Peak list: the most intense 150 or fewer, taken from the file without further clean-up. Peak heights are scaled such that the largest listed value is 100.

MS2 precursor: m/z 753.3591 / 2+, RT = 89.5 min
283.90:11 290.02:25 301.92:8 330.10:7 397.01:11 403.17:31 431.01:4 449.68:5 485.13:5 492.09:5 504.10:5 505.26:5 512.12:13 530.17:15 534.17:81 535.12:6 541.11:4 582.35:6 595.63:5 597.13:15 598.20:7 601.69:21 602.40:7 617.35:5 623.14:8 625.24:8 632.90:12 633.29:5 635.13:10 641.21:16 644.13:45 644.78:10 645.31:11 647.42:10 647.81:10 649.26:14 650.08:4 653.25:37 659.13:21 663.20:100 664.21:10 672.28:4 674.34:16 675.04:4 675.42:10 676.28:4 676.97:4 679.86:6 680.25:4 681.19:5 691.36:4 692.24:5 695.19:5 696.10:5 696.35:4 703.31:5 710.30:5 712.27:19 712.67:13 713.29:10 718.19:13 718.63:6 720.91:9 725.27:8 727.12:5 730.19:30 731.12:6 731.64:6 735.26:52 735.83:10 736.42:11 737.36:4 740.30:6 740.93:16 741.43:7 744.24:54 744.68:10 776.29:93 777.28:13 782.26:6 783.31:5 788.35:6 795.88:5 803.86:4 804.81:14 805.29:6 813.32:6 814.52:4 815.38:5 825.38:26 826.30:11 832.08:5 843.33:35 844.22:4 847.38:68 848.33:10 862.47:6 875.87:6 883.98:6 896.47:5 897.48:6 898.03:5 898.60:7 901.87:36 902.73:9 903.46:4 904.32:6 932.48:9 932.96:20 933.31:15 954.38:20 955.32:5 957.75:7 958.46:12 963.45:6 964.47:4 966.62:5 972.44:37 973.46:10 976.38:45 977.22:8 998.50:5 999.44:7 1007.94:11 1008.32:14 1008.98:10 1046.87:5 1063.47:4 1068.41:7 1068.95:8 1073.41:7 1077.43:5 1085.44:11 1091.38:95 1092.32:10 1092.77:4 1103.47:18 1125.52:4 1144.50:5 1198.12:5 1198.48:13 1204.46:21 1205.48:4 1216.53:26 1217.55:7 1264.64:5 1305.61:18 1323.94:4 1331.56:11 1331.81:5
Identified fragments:
y2: 290.02
y3: 403.17
y4: 534.17
y5: 663.20
y6: 776.29
y7: 847.38
y8: 976.38
y9: 1091.38
y10: 1204.46
y11: 1305.61
y11^2: 653.25
b5: 530.17
b6: 659.13
b7: 730.19
b8: 843.33
b9: 972.44
b10: 1103.47
b11: 1216.53
b12: 1331.56
y9-H2O: 1073.41
b5-H2O: 512.12
b6-H2O: 641.21
b7-H2O: 712.27
b8-H2O: 825.38
b9-H2O: 954.38
b10-H2O: 1085.44
b11-H2O: 1198.48
parent-H2O^2: 744.24
y4 13C: 535.12
y5 13C: 664.21
b7 13C: 731.12
y6 13C: 777.28
b8-H2O 13C: 826.30
b8 13C: 844.22
y7 13C: 848.33
b9-H2O 13C: 955.32
b9 13C: 973.46
y8 13C: 977.22
y9 13C: 1092.32
y10 13C: 1205.48
b11 13C: 1217.55
Peptide call: AETLDEALEMIDR (confidence 0.99)
Mods: none
Chemical formula: C62H104N16O25S
Precursor mass error: -2.8 ppm
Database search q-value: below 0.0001
Observed mass: 1504.704 Da
Stretches of unproven order: A1-E2

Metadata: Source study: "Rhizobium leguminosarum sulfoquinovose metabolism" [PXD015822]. The biological source of the sample is Rhizobium cf. leguminosarum. Recorded for this sample: material: whole cell lysate; treatment: sulfoquinovose. Protease for the digest: trypsin. Fragmentation by CID; spectra measured on LTQ Orbitrap Elite. MS2 resolution: low (0.5 m/z tolerance).